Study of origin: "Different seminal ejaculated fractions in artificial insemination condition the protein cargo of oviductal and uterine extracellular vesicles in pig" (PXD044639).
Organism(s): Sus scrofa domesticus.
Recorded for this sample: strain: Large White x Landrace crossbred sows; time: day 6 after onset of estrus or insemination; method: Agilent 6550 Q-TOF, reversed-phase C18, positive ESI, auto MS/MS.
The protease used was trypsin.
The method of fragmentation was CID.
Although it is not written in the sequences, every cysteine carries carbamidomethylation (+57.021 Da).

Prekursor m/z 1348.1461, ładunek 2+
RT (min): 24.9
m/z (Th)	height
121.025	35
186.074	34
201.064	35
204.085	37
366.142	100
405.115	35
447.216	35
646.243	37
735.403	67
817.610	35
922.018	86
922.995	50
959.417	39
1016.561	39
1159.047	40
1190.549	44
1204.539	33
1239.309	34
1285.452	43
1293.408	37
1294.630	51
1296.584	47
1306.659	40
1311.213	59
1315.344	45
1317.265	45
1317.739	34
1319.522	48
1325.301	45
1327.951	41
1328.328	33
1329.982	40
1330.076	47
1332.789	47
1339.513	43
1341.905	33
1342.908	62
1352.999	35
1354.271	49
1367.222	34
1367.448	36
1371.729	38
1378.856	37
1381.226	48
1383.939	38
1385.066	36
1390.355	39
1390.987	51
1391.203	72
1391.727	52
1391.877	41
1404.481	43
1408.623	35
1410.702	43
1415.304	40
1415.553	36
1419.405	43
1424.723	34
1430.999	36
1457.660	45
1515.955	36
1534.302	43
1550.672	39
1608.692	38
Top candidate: DQCLEAGALFQDPSFPALPSSLGFK
Probability correct: 60%
Close rivals: another sequence or form (confidence 40%)
Precursor neutral mass: 2694.278 Da
Peak assignments:
- y(7), 735.403
- y(10) +PAL, 1016.561
- b(5), 646.243